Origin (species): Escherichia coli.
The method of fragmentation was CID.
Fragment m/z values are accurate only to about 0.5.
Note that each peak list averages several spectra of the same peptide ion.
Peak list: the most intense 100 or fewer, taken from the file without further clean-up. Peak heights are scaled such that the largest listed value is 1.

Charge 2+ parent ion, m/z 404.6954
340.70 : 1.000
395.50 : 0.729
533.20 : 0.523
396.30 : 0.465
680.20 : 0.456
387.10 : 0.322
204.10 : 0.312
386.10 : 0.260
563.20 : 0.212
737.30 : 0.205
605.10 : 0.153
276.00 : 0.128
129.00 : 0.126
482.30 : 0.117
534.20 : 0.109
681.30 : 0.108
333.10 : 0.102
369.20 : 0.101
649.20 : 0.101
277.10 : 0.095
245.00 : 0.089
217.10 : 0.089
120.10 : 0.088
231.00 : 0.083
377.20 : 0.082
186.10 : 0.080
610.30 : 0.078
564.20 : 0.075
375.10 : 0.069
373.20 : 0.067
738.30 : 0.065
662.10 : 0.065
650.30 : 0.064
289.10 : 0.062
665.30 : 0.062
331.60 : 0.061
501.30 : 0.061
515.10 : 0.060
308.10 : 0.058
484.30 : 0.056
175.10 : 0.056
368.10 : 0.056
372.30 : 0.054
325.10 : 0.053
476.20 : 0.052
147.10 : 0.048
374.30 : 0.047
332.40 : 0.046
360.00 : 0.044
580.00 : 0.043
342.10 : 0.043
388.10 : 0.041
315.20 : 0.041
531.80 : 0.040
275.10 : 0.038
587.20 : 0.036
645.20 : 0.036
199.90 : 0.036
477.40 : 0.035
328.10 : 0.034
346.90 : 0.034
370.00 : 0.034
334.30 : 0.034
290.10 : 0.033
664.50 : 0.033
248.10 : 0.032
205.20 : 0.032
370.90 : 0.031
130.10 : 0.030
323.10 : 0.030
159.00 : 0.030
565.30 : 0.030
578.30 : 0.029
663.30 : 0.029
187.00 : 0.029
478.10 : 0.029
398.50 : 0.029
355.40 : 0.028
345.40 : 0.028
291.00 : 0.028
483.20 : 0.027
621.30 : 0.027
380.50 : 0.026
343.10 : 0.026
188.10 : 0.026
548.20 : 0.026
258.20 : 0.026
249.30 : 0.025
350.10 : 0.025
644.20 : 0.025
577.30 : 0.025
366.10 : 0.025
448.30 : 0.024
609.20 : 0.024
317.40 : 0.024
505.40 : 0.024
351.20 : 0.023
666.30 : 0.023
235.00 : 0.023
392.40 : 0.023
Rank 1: AGFEAEGK
Confidence in the match: confident, 99%
Share of listed intensity explained: 56%
Cleavages seen: 6 of 7
Labelled peaks: 120.10 (imm F), 129.00 (b2), 147.10 (y1), 186.10 (y2-H2O), 204.10 (y2), 248.10 (a3), 276.00 (b3), 333.10 (y3), 340.70 (y6²⁺), 369.20 (y7²⁺), 386.10 (y4-H2O), 387.10 (b4-H2O or y4-NH3), 395.50 (prec-H2O²⁺), 476.20 (b5), 533.20 (y5), 534.20 (y5 13C), 587.20 (b6-H2O), 605.10 (b6), 644.20 (b7-H2O), 680.20 (y6), 681.30 (y6 13C), 737.30 (y7), 738.30 (y7 13C)